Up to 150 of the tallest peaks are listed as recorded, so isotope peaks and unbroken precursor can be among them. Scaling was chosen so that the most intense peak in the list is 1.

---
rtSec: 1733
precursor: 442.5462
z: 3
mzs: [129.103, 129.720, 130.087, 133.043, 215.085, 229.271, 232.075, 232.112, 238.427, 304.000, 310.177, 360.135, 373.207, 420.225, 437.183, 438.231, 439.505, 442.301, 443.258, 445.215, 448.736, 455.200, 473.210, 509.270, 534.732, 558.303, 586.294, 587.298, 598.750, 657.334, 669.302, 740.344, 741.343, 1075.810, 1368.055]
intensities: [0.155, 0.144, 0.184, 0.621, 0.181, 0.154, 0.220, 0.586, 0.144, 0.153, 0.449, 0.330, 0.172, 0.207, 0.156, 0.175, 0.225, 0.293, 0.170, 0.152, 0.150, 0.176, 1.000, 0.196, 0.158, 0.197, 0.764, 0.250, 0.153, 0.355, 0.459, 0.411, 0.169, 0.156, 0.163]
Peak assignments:
473.21 → b4
586.29 → b5
133.04 → imm C(cam)
669.30 → y5
310.18 → y2
740.34 → y6
657.33 → b6
360.14 → internal-C[Carbamidomethyl]AQ
587.30 → b5+i
232.08 → internal-AC[Carbamidomethyl]
420.23 → y3-H2O
558.30 → a5
509.27 → y4
130.09 → y1-NH3
455.20 → b4-H2O
438.23 → y3
741.34 → y6+i
129.10 → y1-H2O
445.22 → a4
Candidate: [Carbamidomethyl]-GRDSLAC[Carbamidomethyl]AQYK 0.70

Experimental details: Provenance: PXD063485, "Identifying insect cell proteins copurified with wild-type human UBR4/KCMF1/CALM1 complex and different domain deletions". Sample origin: Trichoplusia ni. Experimental condition: strain: High Five cells; material: purified recombinant human UBR4/KCMF1/CALM1 complex with copurified insect proteins; extract: HisTrap affinity and size-exclusion purification. Peptides were generated by digestion with trypsin. Mass spectrometer: Orbitrap Exploris 480. Fragmentation method: HCD.